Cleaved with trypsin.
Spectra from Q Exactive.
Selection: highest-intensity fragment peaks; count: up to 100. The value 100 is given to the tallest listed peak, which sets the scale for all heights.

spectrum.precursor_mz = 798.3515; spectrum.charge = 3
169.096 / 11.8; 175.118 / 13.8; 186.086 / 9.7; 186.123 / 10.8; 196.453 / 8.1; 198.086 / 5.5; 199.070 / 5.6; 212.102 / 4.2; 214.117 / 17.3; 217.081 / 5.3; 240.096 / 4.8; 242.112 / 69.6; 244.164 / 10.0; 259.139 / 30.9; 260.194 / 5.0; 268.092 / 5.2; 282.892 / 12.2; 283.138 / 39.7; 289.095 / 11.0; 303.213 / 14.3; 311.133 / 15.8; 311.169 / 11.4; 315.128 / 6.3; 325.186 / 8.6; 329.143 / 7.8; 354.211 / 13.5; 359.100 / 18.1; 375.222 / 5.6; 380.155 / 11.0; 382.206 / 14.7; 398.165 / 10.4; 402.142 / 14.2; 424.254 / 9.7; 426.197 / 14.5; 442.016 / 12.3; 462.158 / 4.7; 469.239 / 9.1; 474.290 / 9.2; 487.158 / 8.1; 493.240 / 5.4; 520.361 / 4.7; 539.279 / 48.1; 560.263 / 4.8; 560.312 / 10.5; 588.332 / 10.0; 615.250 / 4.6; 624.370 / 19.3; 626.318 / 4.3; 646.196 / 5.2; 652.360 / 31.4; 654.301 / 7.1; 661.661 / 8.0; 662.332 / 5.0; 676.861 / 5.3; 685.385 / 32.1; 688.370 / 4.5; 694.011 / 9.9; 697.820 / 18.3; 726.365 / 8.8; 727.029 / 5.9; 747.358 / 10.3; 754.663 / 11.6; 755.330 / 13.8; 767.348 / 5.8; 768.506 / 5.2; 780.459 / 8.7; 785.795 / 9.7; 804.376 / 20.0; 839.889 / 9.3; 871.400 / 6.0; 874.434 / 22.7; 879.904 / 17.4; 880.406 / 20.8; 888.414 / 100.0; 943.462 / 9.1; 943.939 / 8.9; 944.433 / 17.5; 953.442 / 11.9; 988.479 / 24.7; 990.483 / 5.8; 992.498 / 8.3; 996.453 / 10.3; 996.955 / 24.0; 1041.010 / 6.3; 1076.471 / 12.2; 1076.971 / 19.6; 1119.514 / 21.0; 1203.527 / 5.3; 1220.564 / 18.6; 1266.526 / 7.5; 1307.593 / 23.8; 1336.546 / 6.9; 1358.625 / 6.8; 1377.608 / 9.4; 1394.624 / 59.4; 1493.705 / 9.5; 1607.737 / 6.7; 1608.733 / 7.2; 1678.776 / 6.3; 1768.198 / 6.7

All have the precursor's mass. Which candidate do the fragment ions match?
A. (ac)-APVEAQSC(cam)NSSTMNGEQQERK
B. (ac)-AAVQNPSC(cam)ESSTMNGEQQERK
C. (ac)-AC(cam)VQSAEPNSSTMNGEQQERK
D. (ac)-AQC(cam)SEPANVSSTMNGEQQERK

The answer is D, (ac)-AQC(cam)SEPANVSSTMNGEQQERK. b and y ions with a match: 12 for A, 12 for B, 12 for C and 23 for D.

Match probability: 0.99
Annotation: 169.10 -> internal PA; 186.09 -> internal AN; 199.07 -> internal SE-H2O; 214.12 -> a2; 217.08 -> internal SE; 242.11 -> b2; 283.14 -> internal PAN; 289.10 -> internal QC(cam); 303.21 -> y2; 315.13 -> internal GEQ; 382.21 -> internal PANV; 402.14 -> b3; 469.24 -> internal PANVS; 560.26 -> y9(2+); 560.31 -> y4; 654.30 -> y11(2+); 688.37 -> y5; 697.82 -> y12(2+); 747.36 -> y13(2+); 804.38 -> y14(2+); 839.89 -> y15(2+); 874.43 -> y7; 879.90 -> y16-NH3(2+); 880.41 -> y16-NH3(2+) M+1; 888.41 -> y16(2+); 943.94 -> y17-H2O(2+); 944.43 -> y17-NH3(2+); 988.48 -> y8; 996.45 -> y18(2+); 996.96 -> y18(2+) M+1; 1076.47 -> y19(2+); 1076.97 -> y19(2+) M+1; 1119.51 -> y9; 1203.53 -> y10-NH3; 1220.56 -> y10; 1307.59 -> y11; 1377.61 -> y12-NH3; 1394.62 -> y12; 1493.71 -> y13; 1607.74 -> y14; 1608.73 -> y14 M+1; 1678.78 -> y15